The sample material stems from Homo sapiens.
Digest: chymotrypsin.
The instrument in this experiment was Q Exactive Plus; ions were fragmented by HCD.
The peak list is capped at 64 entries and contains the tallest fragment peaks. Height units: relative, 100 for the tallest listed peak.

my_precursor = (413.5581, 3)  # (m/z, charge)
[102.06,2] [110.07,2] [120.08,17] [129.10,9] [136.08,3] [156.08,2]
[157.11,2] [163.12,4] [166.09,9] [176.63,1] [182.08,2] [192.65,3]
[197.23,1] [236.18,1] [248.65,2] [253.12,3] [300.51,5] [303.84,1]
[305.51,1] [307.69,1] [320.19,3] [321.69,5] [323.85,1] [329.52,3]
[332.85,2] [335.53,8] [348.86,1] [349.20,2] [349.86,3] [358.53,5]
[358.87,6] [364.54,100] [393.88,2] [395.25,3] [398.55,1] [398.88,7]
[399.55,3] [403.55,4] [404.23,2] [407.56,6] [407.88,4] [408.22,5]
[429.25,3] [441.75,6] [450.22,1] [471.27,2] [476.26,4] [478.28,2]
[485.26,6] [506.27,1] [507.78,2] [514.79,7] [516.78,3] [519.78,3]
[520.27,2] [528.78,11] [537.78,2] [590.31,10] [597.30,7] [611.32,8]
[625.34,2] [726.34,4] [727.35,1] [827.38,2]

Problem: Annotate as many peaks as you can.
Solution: 166.09: y1, 253.12: y2, 597.30: y5, 726.34: y6, 827.38: y7, 157.11: b2²⁺, 321.69: b5²⁺, 395.25: b3-NH3, 248.65: b4-NH3²⁺, 625.34: b5-NH3, 441.75: b7-NH3²⁺, 485.26: b8-NH3²⁺, 528.78: b9-NH3²⁺, 407.56: p-H2O³⁺, 407.88: p-NH3³⁺, 102.06: E immonium, 120.08: F immonium, 408.22: p-NH3³⁺ isotope

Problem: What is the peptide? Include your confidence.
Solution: RRVTETRSSF
Estimated probability: 99%

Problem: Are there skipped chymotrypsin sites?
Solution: Missed sites: 0.

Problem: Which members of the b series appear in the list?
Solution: b2 and b5.

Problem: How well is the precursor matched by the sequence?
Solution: With a calculated m/z of 413.5582, the error comes to -0.2 ppm.